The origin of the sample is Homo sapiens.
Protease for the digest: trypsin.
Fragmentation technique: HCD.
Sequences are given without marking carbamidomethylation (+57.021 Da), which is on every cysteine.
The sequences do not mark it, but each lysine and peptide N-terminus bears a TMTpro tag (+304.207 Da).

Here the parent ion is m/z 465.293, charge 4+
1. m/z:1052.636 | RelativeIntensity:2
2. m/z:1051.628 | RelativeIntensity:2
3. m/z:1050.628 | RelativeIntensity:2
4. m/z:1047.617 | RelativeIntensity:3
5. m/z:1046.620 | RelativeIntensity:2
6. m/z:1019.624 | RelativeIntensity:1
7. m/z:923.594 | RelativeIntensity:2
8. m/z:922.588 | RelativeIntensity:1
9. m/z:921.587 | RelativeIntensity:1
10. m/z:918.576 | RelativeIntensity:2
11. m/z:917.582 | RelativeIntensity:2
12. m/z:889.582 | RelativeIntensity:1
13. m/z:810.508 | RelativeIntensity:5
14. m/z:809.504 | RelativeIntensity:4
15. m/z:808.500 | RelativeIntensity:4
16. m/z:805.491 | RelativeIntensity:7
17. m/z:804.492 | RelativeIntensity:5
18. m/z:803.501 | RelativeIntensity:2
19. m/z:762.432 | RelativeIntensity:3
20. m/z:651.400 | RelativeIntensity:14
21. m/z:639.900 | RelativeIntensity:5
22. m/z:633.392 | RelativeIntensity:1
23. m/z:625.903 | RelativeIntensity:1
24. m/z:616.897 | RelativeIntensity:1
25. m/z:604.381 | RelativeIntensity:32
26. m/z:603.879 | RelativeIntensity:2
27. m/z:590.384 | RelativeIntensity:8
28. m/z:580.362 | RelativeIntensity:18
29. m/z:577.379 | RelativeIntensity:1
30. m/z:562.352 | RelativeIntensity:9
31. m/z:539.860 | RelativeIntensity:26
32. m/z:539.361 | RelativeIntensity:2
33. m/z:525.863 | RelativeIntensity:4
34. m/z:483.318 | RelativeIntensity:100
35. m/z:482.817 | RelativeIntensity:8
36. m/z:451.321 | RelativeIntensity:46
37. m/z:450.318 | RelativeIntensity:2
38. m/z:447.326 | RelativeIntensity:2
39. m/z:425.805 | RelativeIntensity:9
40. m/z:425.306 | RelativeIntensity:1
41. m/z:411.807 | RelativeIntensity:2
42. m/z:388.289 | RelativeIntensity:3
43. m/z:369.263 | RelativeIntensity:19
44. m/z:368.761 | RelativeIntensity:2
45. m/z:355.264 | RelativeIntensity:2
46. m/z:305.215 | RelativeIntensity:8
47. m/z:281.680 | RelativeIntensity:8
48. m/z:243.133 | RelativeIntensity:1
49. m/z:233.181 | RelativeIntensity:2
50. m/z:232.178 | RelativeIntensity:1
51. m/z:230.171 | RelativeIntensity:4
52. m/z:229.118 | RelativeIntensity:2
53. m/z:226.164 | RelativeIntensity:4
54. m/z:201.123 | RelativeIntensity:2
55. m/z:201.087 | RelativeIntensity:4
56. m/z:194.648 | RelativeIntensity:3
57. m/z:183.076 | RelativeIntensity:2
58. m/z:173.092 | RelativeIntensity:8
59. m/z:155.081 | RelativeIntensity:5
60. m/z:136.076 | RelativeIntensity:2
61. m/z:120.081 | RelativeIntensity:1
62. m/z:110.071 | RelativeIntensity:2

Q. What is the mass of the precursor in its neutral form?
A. 1857.143 Da, obtained as 4 × (m/z − 1.00728).

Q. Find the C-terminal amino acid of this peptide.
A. Lysine (K)

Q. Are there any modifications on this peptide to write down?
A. No.

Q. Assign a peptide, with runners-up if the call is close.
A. KIDLEAEK
Match probability: 99%

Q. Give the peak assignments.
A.
173.092  internal EA-CO
183.076  internal EA-H2O
201.087  internal EA
201.123  internal ID-CO
226.164  y1²⁺
229.118  internal ID
243.133  internal LE
281.680  y2-H2O²⁺
305.215  cleaved tag
369.263  b1²⁺
425.805  b2²⁺
451.321  y1
483.318  b3²⁺
539.860  b4²⁺
562.352  y2-H2O
580.362  y2
604.381  b5²⁺
633.392  y3-H2O
639.900  b6²⁺
651.400  y3
762.432  y4-H2O

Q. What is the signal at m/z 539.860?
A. The identity of the m/z 539.860 peak is b4²⁺: the first 4 residues (KIDL), charge 2+.

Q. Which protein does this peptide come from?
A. NHL repeat-containing protein 2 (NHLRC2, Q8NBF2), residues 303 to 310.

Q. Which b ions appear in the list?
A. b1, b2, b3, b4, b5 and b6.